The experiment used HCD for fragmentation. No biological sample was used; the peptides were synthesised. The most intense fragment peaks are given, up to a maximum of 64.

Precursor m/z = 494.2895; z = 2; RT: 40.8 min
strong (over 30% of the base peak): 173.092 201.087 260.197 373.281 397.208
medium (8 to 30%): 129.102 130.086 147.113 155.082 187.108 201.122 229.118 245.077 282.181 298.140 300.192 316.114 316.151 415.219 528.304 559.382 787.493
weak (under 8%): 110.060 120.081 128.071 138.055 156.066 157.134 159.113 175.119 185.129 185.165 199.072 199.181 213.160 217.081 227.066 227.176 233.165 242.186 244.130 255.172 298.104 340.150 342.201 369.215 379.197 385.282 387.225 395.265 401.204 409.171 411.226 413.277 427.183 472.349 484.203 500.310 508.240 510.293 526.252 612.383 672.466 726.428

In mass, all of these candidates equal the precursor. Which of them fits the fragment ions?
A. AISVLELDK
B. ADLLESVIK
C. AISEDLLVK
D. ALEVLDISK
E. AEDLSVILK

Answer E: AEDLSVILK.

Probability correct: 99%
Peak annotations: 147.113 y1, 260.197 y2, 373.281 y3, 472.349 y4, 559.382 y5, 672.466 y6, 787.493 y7, 201.087 b2, 316.114 b3, 129.102 y1-H2O, 130.086 y1-NH3, 242.186 y2-H2O, 298.104 b3-H2O, 173.092 a2, 159.113 SV-CO internal, 185.165 VI-CO internal, 187.108 SV internal, 199.181 IL-CO internal, 201.122 LS internal, 213.160 VI internal, 217.081 ED-CO internal, 227.066 ED-H2O internal, 227.176 IL internal, 229.118 DL internal, 245.077 ED internal, 282.181 LSV-H2O internal, 298.140 DLS-H2O internal, 300.192 LSV internal, 316.151 DLS internal, 413.277 LSVI internal, 415.219 DLSV internal